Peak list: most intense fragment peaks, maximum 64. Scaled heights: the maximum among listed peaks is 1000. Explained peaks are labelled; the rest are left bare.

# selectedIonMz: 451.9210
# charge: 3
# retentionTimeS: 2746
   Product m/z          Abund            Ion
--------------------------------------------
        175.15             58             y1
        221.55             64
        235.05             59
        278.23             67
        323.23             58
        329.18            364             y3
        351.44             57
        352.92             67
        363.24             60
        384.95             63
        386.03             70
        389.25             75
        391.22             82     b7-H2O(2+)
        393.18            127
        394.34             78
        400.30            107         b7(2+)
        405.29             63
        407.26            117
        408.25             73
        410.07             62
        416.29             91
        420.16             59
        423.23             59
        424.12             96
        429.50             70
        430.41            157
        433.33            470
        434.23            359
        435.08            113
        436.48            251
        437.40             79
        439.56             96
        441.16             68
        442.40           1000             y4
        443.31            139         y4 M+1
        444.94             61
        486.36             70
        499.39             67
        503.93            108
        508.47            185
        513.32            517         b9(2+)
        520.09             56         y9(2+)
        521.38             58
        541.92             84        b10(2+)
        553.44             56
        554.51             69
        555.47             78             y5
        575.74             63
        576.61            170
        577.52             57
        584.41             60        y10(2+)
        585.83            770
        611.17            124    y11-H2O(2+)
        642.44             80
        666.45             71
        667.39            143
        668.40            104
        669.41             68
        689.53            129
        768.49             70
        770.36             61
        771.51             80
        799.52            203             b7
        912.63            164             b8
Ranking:
* DAERLDVIIGPR (prob. 99%)
Modified residues: none
Theoretical neutral mass: 1352.7412 Da
Explained intensity: 35%
Measured neutral mass: 1352.741 Da
Stretches of unproven order: D1-A2, R4-V7

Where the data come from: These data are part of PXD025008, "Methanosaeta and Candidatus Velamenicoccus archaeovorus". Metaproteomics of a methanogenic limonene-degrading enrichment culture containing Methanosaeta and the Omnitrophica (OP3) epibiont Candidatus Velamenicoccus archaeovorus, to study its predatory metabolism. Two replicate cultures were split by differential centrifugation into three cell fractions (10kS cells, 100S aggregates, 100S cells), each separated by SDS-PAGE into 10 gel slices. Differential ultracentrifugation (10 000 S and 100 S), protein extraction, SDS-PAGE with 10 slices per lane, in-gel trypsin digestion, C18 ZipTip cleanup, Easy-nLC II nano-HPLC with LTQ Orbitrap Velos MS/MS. Experimental condition: run type: fraction series; organism: Methanosaeta and Candidatus Velamenicoccus archaeovorus (enrichment culture); material: cells; medium: methanogenic medium with limonene as carbon source; extract: 10 000 S pellet (10kS cells); fraction: gel slice 01. Proteins were digested with trypsin. Data were collected with CID fragmentation on LTQ Orbitrap Velos. Fragments were measured at unit resolution, so match them within 0.5 m/z.